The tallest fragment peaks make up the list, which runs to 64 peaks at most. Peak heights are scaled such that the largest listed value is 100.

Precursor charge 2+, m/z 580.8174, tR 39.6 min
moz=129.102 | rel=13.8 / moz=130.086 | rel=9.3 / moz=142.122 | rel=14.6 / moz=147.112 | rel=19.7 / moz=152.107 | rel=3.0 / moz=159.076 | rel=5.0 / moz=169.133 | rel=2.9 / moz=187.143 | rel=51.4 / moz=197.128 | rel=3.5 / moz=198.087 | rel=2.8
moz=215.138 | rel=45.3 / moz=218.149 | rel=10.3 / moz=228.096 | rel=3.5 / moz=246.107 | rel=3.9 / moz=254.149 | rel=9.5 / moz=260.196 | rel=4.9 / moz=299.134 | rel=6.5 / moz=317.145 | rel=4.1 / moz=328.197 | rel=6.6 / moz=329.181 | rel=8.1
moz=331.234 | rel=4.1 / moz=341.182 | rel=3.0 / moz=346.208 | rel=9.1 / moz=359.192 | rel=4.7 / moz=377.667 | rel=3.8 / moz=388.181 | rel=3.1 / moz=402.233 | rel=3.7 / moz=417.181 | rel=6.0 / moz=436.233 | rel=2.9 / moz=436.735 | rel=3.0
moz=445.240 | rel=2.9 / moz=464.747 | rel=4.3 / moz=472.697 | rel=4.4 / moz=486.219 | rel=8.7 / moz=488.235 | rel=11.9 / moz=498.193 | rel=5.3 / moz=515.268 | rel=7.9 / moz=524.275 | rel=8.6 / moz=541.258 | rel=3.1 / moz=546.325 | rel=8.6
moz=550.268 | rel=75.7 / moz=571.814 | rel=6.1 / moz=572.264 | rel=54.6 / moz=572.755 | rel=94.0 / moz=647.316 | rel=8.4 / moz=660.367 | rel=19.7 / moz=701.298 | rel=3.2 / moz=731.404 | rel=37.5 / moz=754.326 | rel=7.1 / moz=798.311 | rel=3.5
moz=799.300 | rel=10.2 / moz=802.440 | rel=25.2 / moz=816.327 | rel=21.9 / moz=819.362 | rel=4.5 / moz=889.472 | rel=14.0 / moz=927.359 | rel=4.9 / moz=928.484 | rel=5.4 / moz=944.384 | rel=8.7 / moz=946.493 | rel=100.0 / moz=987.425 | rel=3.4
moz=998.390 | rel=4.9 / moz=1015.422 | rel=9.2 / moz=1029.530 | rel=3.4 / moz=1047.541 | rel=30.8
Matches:
- ITGSAANSQALK | 99%
PTMs: none | Chemical formula: C48H85N15O18 | Calculated monoisotopic mass: 1159.6197 Da | Precursor mass error: +0.5 ppm | Explained intensity: 52% | Bond coverage: 10 of 11 | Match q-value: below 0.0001 | From protein: Nitroreductase family protein (WMQ36_11085, A0ABV1D8S2) | Taxon: Enterocloster hominis | Observed mass: 1159.620 Da | Order taken from the database: S8-Q9
Peak labels: 147.11: y1; 260.20: y2; 331.23: y3; 546.33: y5; 660.37: y6; 731.40: y7; 802.44: y8; 889.47: y9; 445.24: y9^2; 946.49: y10; 1047.54: y11; 524.28: y11^2; 215.14: b2; 359.19: b4; 129.10: y1-H2O; 130.09: y1-NH3; 436.23: y9-H2O^2; 928.48: y10-H2O; 464.75: y10-H2O^2; 1029.53: y11-H2O; 515.27: y11-H2O^2; 197.13: b2-H2O; 254.15: b3-H2O; 341.18: b4-H2O; 187.14: a2; 571.81: p-H2O^2; 159.08: int(TG); 228.10: int(TGS-H2O); 246.11: int(TGS); 317.15: int(TGSA); 436.74: y9-H2O^2+i

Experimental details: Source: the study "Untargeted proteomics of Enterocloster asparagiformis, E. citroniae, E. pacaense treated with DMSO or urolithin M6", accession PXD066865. Sample conditions: material: cell lysate; treatment: vehicle (DMSO); time: 4 h. Digested with trypsin. Data acquired on Orbitrap Fusion.